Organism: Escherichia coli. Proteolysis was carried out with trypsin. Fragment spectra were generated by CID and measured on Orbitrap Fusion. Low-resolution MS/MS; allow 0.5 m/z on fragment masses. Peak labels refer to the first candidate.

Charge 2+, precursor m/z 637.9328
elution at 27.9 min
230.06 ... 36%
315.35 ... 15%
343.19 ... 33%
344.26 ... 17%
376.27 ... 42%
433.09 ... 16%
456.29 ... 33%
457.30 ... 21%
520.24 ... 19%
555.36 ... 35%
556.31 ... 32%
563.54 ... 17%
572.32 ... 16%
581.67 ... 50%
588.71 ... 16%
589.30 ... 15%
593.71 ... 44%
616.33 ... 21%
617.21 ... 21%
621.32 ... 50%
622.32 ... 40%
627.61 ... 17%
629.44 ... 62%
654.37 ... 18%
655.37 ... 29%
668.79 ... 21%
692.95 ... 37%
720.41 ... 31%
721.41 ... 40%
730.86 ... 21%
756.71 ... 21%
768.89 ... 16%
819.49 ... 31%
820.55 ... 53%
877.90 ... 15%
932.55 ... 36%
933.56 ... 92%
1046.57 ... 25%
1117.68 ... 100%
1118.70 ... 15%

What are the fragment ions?
315.35 is a1+, 343.19 is b1+, 376.27 is y1+, 456.29 is b2+, 520.24 is y3+, 555.36 is b3+, 621.32 is y4+, 654.37 is b4+, 720.41 is y5+, 819.49 is y6+, 932.55 is y7+

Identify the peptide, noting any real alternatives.
(+229.16)-IIVVTSGK(+229.16) [99%]

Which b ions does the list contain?
b1, b2, b3 and b4.

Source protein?
Septum site-determining protein MinD (minD, P0AEZ5), residues 4 to 11.

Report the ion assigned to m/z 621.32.
m/z 621.32 represents y4+, namely the last 4 residues (TSGK), charge 1+.